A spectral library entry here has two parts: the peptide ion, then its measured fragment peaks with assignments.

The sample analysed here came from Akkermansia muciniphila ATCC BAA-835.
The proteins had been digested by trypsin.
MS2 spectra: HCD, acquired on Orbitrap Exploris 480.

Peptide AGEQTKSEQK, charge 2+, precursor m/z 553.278
	959.415;2
	848.431;4 = y7+
	831.379;5 = b8+
	813.365;3 = b8-H2O+
	720.388;8 = y6+
	619.330;3 = y5+
	544.754;3 = precursor-NH3++
	544.267;5 = precursor-H2O++
	535.290;6
	525.314;100
	518.256;2
	517.761;7 = y9++
	507.299;3
	491.241;4 = y4+
	489.736;2
	489.241;3 = y8++
	482.266;3
	480.239;2 = y8-H2O++
	470.191;2 = b5-NH3+
	424.264;12
	416.216;2 = y7-NH3++
	396.267;4
	385.218;14
	368.194;2
	325.196;2
	287.130;2
	275.169;4 = y2+
	275.133;2
	258.141;4 = y2-NH3+
	258.106;2 = b3+
	256.175;3
	240.126;2
	239.150;2
	187.071;2
	164.666;2
	147.112;3 = y1+
	129.102;7 = y1-H2O+
	129.066;3 = b2+
	102.054;2 = immonium E
	101.070;3 = a2+
P(correct): 99%